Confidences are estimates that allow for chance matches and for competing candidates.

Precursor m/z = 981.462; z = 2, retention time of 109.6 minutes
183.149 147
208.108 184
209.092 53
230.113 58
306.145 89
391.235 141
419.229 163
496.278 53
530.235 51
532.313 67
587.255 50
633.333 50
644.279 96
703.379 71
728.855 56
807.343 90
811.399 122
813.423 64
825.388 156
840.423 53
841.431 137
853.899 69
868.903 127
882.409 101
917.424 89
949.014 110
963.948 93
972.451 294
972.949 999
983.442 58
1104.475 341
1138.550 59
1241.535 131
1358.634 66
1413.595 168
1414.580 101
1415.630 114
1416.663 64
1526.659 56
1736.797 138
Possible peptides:
1. QPPLLGDHPAEYGGPHGGY - near certain, 99%
Chemical formula: C89H124N24O27
Monoisotopic mass: 1960.9068 Da
Protein's organism: Homo sapiens
Precursor neutral mass: 1960.909 Da
Fragment assignments: 972.949 precursor-NH3 2+, 1104.475 y(11), 972.451 precursor-H2O 2+, 208.108 b(2)-H2O, 1413.595 y(14), 419.229 b(4)-NH3, 825.388 b(16)-NH3 2+, 1736.797 y(17), 1241.535 y(12), 868.903 y(17) 2+, 882.409 b(18)-NH3 2+, 644.279 y(7), 807.343 y(8), 306.145 b(3)-NH3, 917.424 y(18) 2+, 703.379 b(7)-H2O, 853.899 b(17)-NH3 2+, 532.313 b(5)-NH3, 1358.634 b(13)-NH3, 1138.550 b(11)-NH3, 1526.659 y(15), 209.092 b(2)-NH3, 496.278 PLLGD internal, 530.235 y(5), 633.333 PLLGDH internal, 587.255 y(6)

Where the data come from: The sample originates from Homo sapiens. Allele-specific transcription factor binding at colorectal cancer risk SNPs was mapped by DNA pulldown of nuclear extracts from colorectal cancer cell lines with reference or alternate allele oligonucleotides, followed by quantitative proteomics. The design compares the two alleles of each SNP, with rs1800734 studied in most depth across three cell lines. The sample: strain: LoVo. MS2 fragmentation method: HCD.